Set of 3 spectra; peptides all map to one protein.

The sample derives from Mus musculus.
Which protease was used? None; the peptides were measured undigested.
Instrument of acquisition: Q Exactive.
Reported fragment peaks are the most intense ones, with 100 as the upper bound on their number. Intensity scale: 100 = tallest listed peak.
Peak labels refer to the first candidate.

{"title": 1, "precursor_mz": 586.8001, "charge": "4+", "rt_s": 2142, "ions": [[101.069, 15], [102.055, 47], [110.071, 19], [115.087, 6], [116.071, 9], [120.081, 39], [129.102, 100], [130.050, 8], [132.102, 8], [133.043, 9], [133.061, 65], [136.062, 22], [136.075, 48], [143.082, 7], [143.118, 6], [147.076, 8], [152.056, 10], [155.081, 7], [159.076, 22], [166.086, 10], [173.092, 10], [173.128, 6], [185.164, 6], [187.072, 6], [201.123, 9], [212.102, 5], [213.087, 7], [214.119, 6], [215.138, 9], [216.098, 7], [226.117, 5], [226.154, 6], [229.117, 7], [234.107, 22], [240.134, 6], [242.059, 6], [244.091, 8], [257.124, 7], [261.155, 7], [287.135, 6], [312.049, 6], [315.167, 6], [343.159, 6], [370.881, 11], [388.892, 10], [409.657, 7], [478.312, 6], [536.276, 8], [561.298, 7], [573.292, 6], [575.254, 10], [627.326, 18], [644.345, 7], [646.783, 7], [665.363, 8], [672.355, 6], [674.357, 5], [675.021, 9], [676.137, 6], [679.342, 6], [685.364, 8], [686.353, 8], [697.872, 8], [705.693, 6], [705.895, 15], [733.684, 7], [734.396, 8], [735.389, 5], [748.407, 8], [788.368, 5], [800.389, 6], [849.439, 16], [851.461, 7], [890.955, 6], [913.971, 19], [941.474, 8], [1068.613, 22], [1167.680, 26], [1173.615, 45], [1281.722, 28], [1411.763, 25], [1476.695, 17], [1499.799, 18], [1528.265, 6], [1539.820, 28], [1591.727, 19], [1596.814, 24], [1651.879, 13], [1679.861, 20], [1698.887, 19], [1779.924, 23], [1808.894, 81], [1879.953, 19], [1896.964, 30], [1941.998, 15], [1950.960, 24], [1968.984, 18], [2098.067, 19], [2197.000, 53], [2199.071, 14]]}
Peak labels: y2 +GG = 133.061 | y3 +T = 234.107 | b4 = 478.312 | b9 = 1068.613 | b10 +V = 1167.680 | b11 +N = 1281.722 | b12++ +E = 705.895 | b13 +E = 1539.820 | b14 +G = 1596.814 | b15++ +T = 849.439 | b16++ +E = 913.971 | b18 +AA = 1968.984 | y3-H2O = 216.098 | y4-H2O = 287.135 | y22-NH3 = 2199.071 | b15-H2O = 1679.861 | b16-H2O = 1808.894 | b17-H2O = 1879.953 | b18-H2O = 1950.960 | internal AAA = 214.119 | internal AAAT = 315.167 | internal EVN = 343.159 | imm E = 102.055 | imm H = 110.071 | imm F = 120.081
Proposed peptides:
#1 KIVHKSFVEVNEEGTEAAAATGG [0.99]

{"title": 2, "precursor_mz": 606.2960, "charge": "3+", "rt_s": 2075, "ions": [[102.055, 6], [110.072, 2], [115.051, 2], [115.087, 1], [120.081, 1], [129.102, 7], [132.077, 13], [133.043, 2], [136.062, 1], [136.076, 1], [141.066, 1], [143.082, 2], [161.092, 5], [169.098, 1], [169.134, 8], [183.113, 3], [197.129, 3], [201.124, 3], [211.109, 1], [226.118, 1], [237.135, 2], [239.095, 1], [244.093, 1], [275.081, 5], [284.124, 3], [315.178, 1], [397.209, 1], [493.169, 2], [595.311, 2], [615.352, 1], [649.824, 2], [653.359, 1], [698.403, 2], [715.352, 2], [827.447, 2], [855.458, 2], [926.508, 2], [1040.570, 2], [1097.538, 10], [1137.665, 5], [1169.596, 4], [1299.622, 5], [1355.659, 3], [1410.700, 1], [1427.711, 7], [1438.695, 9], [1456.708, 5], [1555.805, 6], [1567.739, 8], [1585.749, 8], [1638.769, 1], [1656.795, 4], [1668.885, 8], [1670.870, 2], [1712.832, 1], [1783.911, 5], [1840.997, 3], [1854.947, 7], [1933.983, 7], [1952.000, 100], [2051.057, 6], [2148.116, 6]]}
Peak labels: y2 +AA = 161.092 | b2 +VH = 237.135 | b6 = 698.403 | b7 +E = 827.447 | b8 +V = 926.508 | b10 +NE = 1169.596 | b11++ +E = 649.824 | b12 +G = 1355.659 | b13 +T = 1456.708 | b14 +E = 1585.749 | b15 +A = 1656.795 | y2-H2O = 143.082 | b13-H2O = 1438.695 | b14-H2O = 1567.739 | b15-H2O = 1638.769 | imm E = 102.055 | imm H = 110.072 | imm F = 120.081
Proposed peptides:
#1 VHKSFVEVNEEGTEAAA [0.99]

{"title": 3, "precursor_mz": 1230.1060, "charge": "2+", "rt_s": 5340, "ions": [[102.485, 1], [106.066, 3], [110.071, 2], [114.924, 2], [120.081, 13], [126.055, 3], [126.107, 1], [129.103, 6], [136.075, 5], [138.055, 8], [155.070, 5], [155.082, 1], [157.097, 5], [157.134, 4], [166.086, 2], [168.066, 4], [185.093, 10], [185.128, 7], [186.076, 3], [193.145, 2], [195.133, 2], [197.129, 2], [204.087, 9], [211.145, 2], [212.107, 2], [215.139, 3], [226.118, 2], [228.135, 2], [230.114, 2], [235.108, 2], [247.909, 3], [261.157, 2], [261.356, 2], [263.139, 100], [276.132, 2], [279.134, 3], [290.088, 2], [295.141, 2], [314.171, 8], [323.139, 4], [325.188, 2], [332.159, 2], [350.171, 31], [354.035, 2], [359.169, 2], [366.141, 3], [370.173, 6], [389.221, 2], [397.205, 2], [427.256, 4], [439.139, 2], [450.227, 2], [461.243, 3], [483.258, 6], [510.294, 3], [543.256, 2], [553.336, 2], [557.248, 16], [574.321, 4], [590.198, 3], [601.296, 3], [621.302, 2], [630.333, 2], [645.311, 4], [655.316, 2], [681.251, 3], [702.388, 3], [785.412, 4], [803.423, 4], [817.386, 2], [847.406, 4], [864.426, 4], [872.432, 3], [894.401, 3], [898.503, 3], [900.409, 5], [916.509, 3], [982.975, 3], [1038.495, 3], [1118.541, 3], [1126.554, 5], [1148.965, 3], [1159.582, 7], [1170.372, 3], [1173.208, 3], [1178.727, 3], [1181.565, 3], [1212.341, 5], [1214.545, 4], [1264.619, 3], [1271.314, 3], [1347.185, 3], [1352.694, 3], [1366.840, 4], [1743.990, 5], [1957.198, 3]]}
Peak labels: y1 +F = 166.086 | y2 +P = 263.139 | y3 +S = 350.171 | y10 = 1126.554 | b2 +AL = 185.128 | b3 +E = 314.171 | b4 +L = 427.256 | b5 +F = 574.321 | b6 +Q = 702.388 | b7 +T = 803.423 | b8 +L = 916.509 | b10 +NE = 1159.582 | y3-H2O = 332.159 | b7-H2O = 785.412 | b8-H2O = 898.503 | a2 = 157.134 | internal SP-CO = 157.097 | internal SP = 185.093 | internal TL-H2O = 197.129 | internal TL = 215.139 | internal LN = 228.135 | internal QT = 230.114 | internal FS = 235.108 | internal FQ = 276.132 | internal PTGN = 370.173 | internal LFQ = 389.221 | internal PTGNI = 483.258 | imm F = 120.081
Proposed peptides:
#1 ALELFQTLNESSPTGNIFFSPF [0.99]

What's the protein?
Leukocyte elastase inhibitor A (Serpinb1a, Q9D154).

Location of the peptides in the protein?
ALELFQTLNESSPTGNIFFSPF (12-33), KIVHKSFVEVNEEGTEAAAATGG (317-339), VHKSFVEVNEEGTEAAA (319-335).

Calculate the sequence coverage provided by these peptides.
Residue count: 45 covered of 379 total (12%).